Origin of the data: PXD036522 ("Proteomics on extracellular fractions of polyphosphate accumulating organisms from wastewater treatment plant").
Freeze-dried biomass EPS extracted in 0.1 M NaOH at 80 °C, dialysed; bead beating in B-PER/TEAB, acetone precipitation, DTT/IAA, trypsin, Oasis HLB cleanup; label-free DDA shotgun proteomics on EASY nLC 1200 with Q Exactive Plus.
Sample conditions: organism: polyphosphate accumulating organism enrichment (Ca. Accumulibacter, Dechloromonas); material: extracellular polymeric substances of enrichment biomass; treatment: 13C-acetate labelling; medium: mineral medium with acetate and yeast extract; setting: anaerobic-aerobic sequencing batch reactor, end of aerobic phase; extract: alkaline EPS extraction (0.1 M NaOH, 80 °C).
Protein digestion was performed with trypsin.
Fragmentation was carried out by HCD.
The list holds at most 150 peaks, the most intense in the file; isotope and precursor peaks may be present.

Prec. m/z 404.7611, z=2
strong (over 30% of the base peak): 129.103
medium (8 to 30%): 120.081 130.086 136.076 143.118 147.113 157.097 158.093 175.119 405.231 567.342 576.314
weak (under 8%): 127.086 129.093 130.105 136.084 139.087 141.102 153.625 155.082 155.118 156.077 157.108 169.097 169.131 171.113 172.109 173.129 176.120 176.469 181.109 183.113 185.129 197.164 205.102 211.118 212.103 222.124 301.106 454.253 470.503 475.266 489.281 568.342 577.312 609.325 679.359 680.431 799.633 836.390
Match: KLLAAHR
Conf.: fairly high
Mods: none | Molecular formula: C36H65N13O8 | Measured neutral mass: 807.508 Da
What each peak is: 175.12 (y1); 454.25 (y4); 567.34 (y5); 680.43 (y6); 157.11 (y1-H2O); 158.09 (y1-NH3); 568.34 (y5 M+1)